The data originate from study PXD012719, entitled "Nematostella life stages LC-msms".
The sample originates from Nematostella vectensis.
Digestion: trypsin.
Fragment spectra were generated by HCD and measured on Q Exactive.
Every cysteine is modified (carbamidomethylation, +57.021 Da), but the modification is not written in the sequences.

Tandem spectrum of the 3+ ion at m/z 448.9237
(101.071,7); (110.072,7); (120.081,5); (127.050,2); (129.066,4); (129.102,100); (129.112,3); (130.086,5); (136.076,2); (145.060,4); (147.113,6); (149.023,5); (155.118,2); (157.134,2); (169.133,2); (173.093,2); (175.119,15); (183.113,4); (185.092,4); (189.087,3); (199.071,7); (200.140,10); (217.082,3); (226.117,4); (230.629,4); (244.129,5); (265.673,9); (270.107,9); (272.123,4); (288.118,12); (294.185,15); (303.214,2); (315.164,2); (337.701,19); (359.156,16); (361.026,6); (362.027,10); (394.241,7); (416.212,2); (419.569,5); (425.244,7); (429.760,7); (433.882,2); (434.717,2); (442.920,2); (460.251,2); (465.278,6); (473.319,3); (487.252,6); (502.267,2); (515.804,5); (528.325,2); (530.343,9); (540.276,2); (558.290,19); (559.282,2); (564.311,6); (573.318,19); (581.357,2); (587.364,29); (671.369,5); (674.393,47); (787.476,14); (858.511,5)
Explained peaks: y1 (175.119), y2 (303.214), y4 (473.319), y5 (530.343), y5++ (265.673), y6 (587.364), y6++ (294.185), y7 (674.393), y7++ (337.701), y8 (787.476), y8++ (394.241), y9 (858.511), y9++ (429.760), y10++ (465.278), y11++ (515.804), y12++ (573.318), y13+++ (425.244), b2 (200.140), b3 (315.164), b4 (416.212), b5 (487.252), b5++ (244.129), b6 (558.290), b7 (671.369), y12-H2O++ (564.311), b2-NH3 (183.113), b6-H2O (540.276), precursor-H2O+++ (442.920), int(SG-H2O) (127.050), int(SG) (145.060), int(TA) (173.093), int(DT-CO) (189.087), int(DT-H2O) (199.071), int(DT) (217.082), int(DTA-H2O) (270.107), int(DTA) (288.118), int(DTAA) (359.156), Imm-R (129.112)
Putative IDs:
  AKDTAALSGGGLKR (0.99)
Modified residues: none | Formula: C56H101N19O19 | Calculated mass: 1343.7521 Da | Error: -2.1 ppm | Explained intensity: 63% | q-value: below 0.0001 | Protein match: Sorting nexin-2 (NEMVEDRAFT_v1g134716, A7SW17) | Protein positions: 142-155 | Species: Nematostella vectensis